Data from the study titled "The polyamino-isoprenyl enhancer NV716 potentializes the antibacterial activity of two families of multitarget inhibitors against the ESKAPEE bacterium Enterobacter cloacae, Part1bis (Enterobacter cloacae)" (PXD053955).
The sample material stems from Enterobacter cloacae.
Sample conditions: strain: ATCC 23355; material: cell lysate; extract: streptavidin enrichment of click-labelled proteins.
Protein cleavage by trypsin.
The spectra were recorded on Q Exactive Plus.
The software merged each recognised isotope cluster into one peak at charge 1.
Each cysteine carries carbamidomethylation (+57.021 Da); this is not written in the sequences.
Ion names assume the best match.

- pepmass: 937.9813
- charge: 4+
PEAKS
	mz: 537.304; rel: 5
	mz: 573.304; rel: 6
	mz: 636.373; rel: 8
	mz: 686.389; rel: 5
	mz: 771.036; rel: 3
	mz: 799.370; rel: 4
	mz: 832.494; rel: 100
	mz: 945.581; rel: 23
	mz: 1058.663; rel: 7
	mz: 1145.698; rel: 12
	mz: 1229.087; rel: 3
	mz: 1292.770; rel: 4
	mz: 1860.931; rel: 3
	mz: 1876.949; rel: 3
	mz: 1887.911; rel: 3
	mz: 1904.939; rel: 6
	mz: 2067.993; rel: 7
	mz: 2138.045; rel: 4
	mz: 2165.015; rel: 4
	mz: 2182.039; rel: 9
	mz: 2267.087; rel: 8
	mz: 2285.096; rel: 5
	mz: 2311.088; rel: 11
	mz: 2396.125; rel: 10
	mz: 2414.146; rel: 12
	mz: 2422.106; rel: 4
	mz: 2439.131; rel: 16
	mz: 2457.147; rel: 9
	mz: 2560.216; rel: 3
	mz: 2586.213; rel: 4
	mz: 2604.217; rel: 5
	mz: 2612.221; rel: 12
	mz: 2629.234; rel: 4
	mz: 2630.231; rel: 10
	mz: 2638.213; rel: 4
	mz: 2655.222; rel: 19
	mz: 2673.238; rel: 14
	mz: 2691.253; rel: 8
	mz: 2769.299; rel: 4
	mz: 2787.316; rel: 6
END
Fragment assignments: -
Match: no confident match